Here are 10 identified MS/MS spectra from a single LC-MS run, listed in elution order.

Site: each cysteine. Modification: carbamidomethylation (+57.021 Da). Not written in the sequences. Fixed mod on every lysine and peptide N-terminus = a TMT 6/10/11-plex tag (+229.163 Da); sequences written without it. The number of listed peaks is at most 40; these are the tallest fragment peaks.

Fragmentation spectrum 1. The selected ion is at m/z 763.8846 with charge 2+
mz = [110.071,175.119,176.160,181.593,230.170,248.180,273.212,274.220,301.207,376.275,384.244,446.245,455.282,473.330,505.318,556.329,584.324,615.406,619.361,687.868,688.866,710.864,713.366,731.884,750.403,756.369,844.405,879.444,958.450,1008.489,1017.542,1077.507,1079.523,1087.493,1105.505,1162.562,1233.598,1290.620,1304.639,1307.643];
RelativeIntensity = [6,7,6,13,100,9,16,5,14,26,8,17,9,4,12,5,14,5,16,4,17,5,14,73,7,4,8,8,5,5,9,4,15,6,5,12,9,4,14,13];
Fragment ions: {"y1 +K": 376.275, "y2 +E": 505.318, "y3 +N": 619.361, "y4 +M": 750.403, "y5 +E": 879.444, "y6 +E": 1008.489, "y7 +A": 1079.523, "b1 +A": 301.207, "y8-CH4SO": 1162.562, "b2-CH4SO": 384.244, "b3-CH4SO": 455.282, "b4-CH4SO": 584.324, "b5-CH4SO": 713.366, "b6-CH4SO": 844.405, "b7-CH4SO": 958.450, "b8-CH4SO": 1087.493, "a1": 273.212, "precursor-CH4SO++": 731.884, "whole tag": 230.170}
Best candidate: AM(+15.99)AEEMNEK
Confidence: 99%

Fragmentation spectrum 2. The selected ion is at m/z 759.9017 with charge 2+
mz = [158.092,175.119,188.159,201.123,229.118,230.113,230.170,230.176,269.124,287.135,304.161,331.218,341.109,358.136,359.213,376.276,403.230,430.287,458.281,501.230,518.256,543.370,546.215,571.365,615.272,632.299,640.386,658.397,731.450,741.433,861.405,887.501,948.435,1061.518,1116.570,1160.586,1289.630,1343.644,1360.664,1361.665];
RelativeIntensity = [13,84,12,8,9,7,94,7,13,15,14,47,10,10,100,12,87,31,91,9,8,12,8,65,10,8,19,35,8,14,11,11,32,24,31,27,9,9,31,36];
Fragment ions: {"y1 +R": 175.119, "y2 +E": 304.161, "y3 +V": 403.230, "y4 +D": 518.256, "y5 +N": 632.299, "y7 +TQ": 861.405, "y8 +S": 948.435, "y9 +I": 1061.518, "y10 +V": 1160.586, "b1 +E": 359.213, "b2 +V": 458.281, "b3 +I": 571.365, "b4 +S": 658.397, "b6 +TQ": 887.501, "b8 +ND": 1116.570, "y1-NH3": 158.092, "y2-NH3": 287.135, "y4-NH3": 501.230, "y5-NH3": 615.272, "b4-H2O": 640.386, "b5-H2O": 741.433, "a1": 331.218, "a2": 430.287, "a3": 543.370, "int. IS": 201.123, "int. VE": 229.118, "int. TQ": 230.113, "int. QND": 358.136, "whole tag": 230.170}
Best candidate: EVISTQNDVER
Confidence: 99%

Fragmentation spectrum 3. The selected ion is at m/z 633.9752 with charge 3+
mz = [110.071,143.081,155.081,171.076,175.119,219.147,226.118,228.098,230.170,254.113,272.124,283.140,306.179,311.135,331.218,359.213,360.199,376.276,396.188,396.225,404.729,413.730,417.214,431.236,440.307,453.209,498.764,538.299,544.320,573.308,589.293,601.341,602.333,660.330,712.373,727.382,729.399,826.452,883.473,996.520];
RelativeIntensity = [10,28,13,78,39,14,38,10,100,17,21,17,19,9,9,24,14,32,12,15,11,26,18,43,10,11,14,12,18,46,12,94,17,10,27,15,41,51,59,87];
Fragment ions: {"y1 +R": 175.119, "y5": 589.293, "y6 +A": 660.330, "b1 +E": 359.213, "b3 +VD": 573.308, "b5 +PG": 727.382, "a1": 331.218, "whole tag": 230.170}
Best candidate: EVDPGEAPSEAPSETR
Confidence: 90%

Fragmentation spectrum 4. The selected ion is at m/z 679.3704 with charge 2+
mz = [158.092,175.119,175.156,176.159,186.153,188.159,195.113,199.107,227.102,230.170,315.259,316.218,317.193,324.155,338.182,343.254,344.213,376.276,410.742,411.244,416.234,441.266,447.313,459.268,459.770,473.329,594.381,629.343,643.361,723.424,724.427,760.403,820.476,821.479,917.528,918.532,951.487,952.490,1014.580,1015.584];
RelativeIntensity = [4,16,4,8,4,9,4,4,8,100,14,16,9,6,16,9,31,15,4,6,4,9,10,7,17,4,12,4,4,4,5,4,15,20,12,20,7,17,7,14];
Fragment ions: {"y1 +R": 175.119, "y3 +AA": 317.193, "b1 +I": 343.254, "y1-NH3": 158.092, "y9-CH4SO": 951.487, "a1": 315.259, "whole tag": 230.170}
Best candidate: IPPEM(+15.99)IDAAR
Confidence: 90%
Probable second peptide in the scan: NPPPEFAK [z=2] - y1 376.276, b2 441.266, y2 447.313, y3 594.381, y4 723.424, y5 820.476, y6 917.528, y7 1014.580

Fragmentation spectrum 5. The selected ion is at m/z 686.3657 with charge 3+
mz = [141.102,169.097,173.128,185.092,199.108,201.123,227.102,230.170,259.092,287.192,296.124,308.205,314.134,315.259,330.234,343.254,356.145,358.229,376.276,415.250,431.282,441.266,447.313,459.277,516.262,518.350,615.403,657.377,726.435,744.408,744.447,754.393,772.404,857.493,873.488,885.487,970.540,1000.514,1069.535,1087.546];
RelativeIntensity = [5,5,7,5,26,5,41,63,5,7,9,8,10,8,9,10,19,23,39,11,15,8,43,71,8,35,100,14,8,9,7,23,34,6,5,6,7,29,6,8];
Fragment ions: {"y1 +K": 376.276, "y2 +A": 447.313, "y3 +A": 518.350, "y4 +P": 615.403, "y4++": 308.205, "y5 +E": 744.447, "y6 +E": 873.488, "y7 +P": 970.540, "b1 +G": 287.192, "b2 +A": 358.229, "b3 +T": 459.277, "b6 +PES": 772.404, "b7 +L": 885.487, "b8 +D": 1000.514, "b9 +S": 1087.546, "y5-H2O": 726.435, "b3-H2O": 441.266, "b6-H2O": 754.393, "b9-H2O": 1069.535, "a2": 330.234, "a3": 431.282, "a6": 744.408, "a7": 857.493, "int. PA-CO": 141.102, "int. PA": 169.097, "int. SL-CO": 173.128, "int. SP": 185.092, "int. TP": 199.108, "int. SL": 201.123, "int. PE": 227.102, "int. EE": 259.092, "int. PES-H2O": 296.124, "int. PES": 314.134, "int. PEE": 356.145, "whole tag": 230.170}
Best candidate: GATPESLDSPEEPAAK
Confidence: 99%

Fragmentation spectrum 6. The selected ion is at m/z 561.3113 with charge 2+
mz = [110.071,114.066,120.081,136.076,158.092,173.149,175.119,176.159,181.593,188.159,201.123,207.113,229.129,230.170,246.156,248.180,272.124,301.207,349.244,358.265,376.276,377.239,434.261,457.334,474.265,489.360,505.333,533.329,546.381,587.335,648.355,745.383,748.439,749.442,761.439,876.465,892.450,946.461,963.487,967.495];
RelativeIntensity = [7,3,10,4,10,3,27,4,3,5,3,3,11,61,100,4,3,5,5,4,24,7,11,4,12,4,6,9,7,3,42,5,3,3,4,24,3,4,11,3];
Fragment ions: {"y1 +R": 175.119, "y2 +A": 246.156, "y4 +LD": 474.265, "y7 +GVD": 745.383, "b1 +F": 377.239, "b2 +G": 434.261, "b3 +V": 533.329, "b4 +D": 648.355, "b5 +L": 761.439, "b6 +D": 876.465, "y1-NH3": 158.092, "y2-NH3": 229.129, "a1": 349.244, "a3": 505.333, "int. GVD": 272.124, "imm. F": 120.081, "whole tag": 230.170}
Best candidate: FGVDLDAR
Confidence: 99%

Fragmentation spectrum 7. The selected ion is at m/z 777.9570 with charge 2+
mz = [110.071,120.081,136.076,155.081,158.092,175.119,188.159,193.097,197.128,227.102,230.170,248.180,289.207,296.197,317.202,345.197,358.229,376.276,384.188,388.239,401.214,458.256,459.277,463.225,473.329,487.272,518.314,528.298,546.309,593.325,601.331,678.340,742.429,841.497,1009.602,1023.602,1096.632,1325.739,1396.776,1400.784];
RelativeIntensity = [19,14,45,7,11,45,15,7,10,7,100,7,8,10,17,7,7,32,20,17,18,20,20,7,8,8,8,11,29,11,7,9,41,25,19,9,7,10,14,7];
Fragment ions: {"y1 +R": 175.119, "y3 +PE": 401.214, "y5 +SI": 601.331, "y9": 1009.602, "y10 +S": 1096.632, "b1 +S": 317.202, "b2 +A": 388.239, "b3 +A": 459.277, "b4 +S": 546.309, "b6 +PV": 742.429, "b7 +V": 841.497, "y1-NH3": 158.092, "y3-NH3": 384.188, "b4-H2O": 528.298, "b9-H2O": 1023.602, "a1": 289.207, "a4": 518.314, "int. PV": 197.128, "int. PE": 227.102, "int. PVV": 296.197, "whole tag": 230.170}
Best candidate: SAASPVVISIPER
Confidence: 99%

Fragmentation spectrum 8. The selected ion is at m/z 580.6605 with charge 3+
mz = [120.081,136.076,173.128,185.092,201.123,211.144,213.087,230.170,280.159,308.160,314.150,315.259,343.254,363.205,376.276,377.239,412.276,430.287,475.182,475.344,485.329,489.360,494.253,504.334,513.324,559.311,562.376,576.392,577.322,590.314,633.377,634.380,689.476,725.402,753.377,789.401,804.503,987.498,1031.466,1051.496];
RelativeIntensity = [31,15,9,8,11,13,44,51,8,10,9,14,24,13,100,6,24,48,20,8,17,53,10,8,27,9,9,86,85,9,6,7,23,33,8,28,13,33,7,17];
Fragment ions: {"y1 +K": 376.276, "y2 +L": 489.360, "y3 +S": 576.392, "y4 +L": 689.476, "y5 +D": 804.503, "b1 +I": 343.254, "b2 +S": 430.287, "b3 +M(+15.99)": 577.322, "b5 +PD": 789.401, "b7 +FD": 1051.496, "b2-H2O": 412.276, "b3-CH4SO": 513.324, "b3-H2O": 559.311, "b5-CH4SO": 725.402, "b7-CH4SO": 987.498, "a1": 315.259, "int. LS-CO": 173.128, "int. PD-CO": 185.092, "int. LS": 201.123, "int. PD": 213.087, "int. PDFD": 475.182, "imm. F": 120.081, "whole tag": 230.170}
Best candidate: ISM(+15.99)PDFDLSLK
Confidence: 99%

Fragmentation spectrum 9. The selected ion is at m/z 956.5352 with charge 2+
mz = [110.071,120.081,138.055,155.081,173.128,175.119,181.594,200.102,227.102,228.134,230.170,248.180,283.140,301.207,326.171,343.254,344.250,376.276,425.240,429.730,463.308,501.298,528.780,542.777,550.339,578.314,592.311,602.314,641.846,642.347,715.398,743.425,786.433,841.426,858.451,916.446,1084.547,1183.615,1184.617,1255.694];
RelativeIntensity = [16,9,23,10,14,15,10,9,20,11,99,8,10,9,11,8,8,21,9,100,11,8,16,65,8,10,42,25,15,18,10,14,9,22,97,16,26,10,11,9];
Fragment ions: {"b2 +RD": 501.298, "b4 +IE": 743.425, "b5 +D": 858.451, "b7 +PE": 1084.547, "b7++": 542.777, "b8 +V": 1183.615, "b8++": 592.311, "b9++ +V": 641.846, "b5-NH3": 841.426, "int. PEV": 326.171, "int. PEVV": 425.240, "whole tag": 230.170, "b9++ isotope": 642.347, "b8 isotope": 1184.617}
Best candidate: RDIEDPEVVVQATVL
Confidence: 90%

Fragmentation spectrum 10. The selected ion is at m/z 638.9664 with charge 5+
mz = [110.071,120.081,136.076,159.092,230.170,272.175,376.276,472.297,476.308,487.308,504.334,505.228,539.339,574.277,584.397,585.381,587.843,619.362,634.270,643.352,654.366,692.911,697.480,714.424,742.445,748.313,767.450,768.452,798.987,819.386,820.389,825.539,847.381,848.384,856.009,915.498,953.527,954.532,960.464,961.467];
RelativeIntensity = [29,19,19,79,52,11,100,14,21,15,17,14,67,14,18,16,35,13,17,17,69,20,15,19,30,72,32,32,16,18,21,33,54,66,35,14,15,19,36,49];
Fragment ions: {"y1 +K": 376.276, "y2 +Q": 504.334, "y3 +D": 619.362, "b4": 584.397, "b5 +L": 697.480, "b6 +Q": 825.539, "b9++ +HPD": 587.843, "b11++ +PI": 692.911, "b12++ +V": 742.445, "b13++ +I": 798.987, "b14++ +N": 856.009, "y2-NH3": 487.308, "imm. H": 110.071, "whole tag": 230.170}
Best candidate: LAGLLQHPDPIVINHVISVDPNDQK
Confidence: 90%
Probable second peptide in the scan: CDENVLWLDYK [z=3] - b2 505.228, y2 539.339, b3 634.270, y3 654.366, b4 748.313, y4 767.450, b5 847.381, y5 953.527, b6 960.464

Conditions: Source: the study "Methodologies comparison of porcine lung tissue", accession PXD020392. This one is from Sus scrofa domesticus. Lung proteins extracted by boiling in SDS/NP-40 lysis buffer, BCA and in-gel quantitation, TMT 11-plex labelling, peptide fractionation, Orbitrap LC-MS with MS2, SPS-MS3 or RTS-MS3 acquisition. Conditions of this sample: material: lung tissue; tmt mix: control and hydrogen sulfide inhalation lung samples; fraction: fraction 4. Proteolysis was carried out with trypsin. Fragmentation was carried out by HCD, with Orbitrap Fusion Lumos as the instrument.